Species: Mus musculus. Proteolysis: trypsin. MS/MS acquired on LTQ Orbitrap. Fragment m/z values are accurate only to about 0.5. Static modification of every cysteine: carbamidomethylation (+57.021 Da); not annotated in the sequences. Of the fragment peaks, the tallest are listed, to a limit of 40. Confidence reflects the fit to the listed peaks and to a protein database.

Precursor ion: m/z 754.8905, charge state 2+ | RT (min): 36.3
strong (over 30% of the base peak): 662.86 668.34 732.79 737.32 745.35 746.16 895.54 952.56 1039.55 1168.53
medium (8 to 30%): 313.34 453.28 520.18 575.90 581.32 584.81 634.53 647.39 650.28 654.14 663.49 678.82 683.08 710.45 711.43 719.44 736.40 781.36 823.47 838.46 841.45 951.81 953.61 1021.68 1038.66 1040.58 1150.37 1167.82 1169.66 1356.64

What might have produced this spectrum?
ALGVESGGGLSQYHK(+6), 99%

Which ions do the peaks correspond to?
y_3 453.28
y_10²⁺ 520.18
y_11-H2O²⁺ 575.90
y_4 581.32
y_11²⁺ 584.81
y_12²⁺ 634.53
y_5-H2O 650.28
y_13²⁺ 662.86
y_5 668.34
b_14²⁺ 678.82
b_9-H2O or y_14-H2O²⁺ 710.45
y_14²⁺ 719.44
prec-H2O²⁺ 746.16
y_6 781.36
b_10-H2O 823.47
y_7 838.46
b_10 841.45
y_8 895.54
y_9 952.56
y_9+i 953.61
y_10 1039.55
y_10+i 1040.58
y_11 1168.53
y_11+i 1169.66
b_14 1356.64

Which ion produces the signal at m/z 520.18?
Assignment for m/z 520.18: y_10²⁺, i.e. the last 10 residues (SGGGLSQYHK), charge 2+.

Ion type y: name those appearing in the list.
y3, y4, y5, y6, y7, y8, y9, y10, y11, y12, y13 and y14.

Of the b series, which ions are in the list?
b10 and b14.